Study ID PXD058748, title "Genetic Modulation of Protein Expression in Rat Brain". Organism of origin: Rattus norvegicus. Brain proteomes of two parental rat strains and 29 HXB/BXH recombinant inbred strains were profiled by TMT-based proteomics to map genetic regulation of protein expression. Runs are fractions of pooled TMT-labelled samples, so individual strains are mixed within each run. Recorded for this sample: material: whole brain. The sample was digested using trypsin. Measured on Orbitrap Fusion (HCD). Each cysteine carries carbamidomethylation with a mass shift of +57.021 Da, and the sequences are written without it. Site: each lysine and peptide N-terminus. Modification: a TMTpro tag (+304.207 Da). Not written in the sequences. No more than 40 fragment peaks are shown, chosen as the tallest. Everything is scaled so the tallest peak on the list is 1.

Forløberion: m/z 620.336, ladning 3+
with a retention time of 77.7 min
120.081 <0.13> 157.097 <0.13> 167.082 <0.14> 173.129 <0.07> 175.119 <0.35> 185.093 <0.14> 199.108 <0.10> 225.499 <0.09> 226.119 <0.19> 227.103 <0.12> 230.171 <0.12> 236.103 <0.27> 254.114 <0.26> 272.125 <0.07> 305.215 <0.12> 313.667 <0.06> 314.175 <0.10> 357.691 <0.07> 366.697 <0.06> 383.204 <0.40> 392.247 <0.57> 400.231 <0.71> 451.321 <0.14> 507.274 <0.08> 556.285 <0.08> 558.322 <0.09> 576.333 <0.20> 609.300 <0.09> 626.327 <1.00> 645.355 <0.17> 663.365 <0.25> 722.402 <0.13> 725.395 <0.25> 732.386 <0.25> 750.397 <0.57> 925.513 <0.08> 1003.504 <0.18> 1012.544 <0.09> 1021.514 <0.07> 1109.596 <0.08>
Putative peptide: SPSSSPSSIVPEPQR [99%]
PTMs: only the fixed ones | Share of listed intensity explained: 85% | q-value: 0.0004 | Species: Rattus norvegicus
Peak labels:
m/z 175.12: y1
m/z 400.23: y3
m/z 626.33: y5
m/z 313.67: y5 2+
m/z 725.40: y6
m/z 925.51: y8
m/z 1012.54: y9
m/z 1109.60: y10
m/z 392.25: b1
m/z 576.33: b3
m/z 663.37: b4
m/z 750.40: b5
m/z 1021.51: b8
m/z 383.20: y3-NH3
m/z 609.30: y5-NH3
m/z 558.32: b3-H2O
m/z 645.36: b4-H2O
m/z 732.39: b5-H2O
m/z 1003.50: b8-H2O
m/z 722.40: a5
m/z 157.10: internal PS-CO
m/z 167.08: internal PS-H2O
m/z 185.09: internal PS
m/z 199.11: internal PE-CO
m/z 226.12: internal PQ
m/z 227.10: internal PE
m/z 254.11: internal PSS-H2O
m/z 272.13: internal PSS
m/z 305.22: cleaved tag